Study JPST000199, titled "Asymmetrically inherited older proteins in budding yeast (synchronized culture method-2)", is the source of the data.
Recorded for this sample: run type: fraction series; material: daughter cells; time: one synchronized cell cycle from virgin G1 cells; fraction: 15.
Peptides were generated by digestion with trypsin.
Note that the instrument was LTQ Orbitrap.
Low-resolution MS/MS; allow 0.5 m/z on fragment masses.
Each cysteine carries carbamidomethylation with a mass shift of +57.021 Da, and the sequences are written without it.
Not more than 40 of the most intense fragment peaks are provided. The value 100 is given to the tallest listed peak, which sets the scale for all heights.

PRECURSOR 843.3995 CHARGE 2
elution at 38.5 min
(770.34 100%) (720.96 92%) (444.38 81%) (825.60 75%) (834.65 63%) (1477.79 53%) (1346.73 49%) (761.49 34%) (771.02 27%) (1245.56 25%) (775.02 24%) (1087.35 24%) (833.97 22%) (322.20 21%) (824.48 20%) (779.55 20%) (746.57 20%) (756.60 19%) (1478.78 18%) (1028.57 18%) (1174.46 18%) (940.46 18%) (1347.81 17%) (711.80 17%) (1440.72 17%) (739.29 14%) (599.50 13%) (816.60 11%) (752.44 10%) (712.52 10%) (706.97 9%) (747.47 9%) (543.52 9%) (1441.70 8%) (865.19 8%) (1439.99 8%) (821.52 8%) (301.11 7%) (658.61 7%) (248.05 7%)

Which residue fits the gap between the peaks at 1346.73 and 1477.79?
Observed difference: 131.06. Matching residue: methionine (M). Residue mass: 131.04.

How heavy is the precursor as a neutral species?
1684.784 Da. Working: subtract the proton mass 1.00728 from the m/z, then multiply by 2.

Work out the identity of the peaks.
* 752.44 = y6
* 1028.57 = y8 +YL
* 1245.56 = y10 +GC
* 1346.73 = y11 +T
* 1477.79 = y12 +M
* 739.29 = y12++
* 775.02 = y13++ +A
* 821.52 = b7
* 322.20 = b3-H2O
* 834.65 = prec-H2O++
* 1347.81 = y11 M+1
* 1478.78 = y12 M+1

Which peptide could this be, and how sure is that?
{"HAMTGCYLFSHEVK[Label:13C(6)]": 0.99}

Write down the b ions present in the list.
b7.

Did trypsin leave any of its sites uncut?
No site was missed.

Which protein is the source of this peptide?
Dolichyl-phosphate-mannose--protein mannosyltransferase 1 (PMT1, P33775), residues 472 to 485.